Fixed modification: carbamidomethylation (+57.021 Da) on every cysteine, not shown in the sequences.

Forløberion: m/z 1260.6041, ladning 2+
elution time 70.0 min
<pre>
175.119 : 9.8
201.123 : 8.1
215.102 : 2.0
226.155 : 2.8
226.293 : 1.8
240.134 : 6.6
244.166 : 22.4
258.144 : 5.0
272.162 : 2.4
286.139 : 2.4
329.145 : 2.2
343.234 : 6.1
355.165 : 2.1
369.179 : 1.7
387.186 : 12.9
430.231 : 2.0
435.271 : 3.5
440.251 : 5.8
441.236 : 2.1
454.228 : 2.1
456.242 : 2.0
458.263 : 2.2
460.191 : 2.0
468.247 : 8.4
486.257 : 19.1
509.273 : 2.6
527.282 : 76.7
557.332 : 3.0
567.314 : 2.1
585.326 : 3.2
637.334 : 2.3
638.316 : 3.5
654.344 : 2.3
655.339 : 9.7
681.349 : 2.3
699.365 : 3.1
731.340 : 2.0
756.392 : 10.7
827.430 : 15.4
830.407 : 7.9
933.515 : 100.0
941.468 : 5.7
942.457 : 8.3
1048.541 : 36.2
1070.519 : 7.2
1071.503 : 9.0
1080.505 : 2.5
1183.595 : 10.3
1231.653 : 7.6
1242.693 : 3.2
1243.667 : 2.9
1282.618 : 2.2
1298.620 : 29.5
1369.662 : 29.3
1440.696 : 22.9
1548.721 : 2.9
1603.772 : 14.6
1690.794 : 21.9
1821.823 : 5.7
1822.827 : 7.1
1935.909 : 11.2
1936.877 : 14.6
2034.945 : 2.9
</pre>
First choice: VTGLDVNMSYAAN(deam)LENATQPDAPK
Match confidence: 95%
Other candidates: none
Elemental formula: C107H170N28O40S; Error: +3.4 ppm; Cleavages seen: 19 of 23; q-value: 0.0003; Protein: Pyruvate dehydrogenase complex, E1 component, pyruvate dehydrogenase, beta subunit (pdhB, Q1D8Y7); Protein's organism: Myxococcus xanthus; Observed mass: 2519.194 Da
Peaks accounted for:
y2+ 244.166
y4+ 430.231
y5+ 527.282
y6+ 655.339
y7+ 756.392
y8+ 827.430
y9+ 941.468
y10+ 1070.519
y11+ 1183.595
y12+ 1298.620
y13+ 1369.662
y14+ 1440.696
y15+ 1603.772
y16+ 1690.794
y17+ 1821.823
y19+ 2034.945
b2+ 201.123
b3+ 258.144
b5+ 486.257
b6+ 585.326
b7+ 699.365
b8+ 830.407
b10+ 1080.505
y2-H2O+ 226.155
y5-H2O+ 509.273
y6-H2O+ 637.334
y6-NH3+ 638.316
b3-H2O+ 240.134
b5-H2O+ 468.247
b6-H2O+ 567.314
b7-H2O+ 681.349
a5+ 458.263
a6+ 557.332
internal-DV 215.102
internal-TGL 272.162
internal-GLD 286.139
internal-DVN 329.145
internal-TGLD 387.186
y17+ 13C 1822.827

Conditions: Sample source (organism): Myxococcus xanthus DK 1622. Sample details: strain: DK1622 derivative. The proteins underwent trypsin digestion. MS instrument: Q Exactive.